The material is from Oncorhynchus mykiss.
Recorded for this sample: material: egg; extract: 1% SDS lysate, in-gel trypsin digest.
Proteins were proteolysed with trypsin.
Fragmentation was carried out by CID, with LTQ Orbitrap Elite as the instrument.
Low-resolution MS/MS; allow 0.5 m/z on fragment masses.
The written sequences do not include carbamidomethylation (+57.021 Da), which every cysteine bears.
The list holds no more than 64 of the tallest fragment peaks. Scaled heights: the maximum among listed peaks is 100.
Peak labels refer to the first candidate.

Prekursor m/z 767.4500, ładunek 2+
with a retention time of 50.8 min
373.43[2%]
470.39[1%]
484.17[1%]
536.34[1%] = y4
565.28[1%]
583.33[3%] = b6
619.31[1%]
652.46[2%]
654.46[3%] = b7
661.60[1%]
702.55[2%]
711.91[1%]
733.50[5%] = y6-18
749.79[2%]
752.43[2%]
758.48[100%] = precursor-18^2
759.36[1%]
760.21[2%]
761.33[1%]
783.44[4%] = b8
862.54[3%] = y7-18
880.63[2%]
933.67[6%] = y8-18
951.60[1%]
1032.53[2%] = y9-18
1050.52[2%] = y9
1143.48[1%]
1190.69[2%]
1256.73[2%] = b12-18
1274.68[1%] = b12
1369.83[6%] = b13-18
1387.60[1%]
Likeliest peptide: VLISAVAENTYLLK (50%); else VIISAVAENTYLLK (50%)
Leucine and isoleucine cannot be told apart here.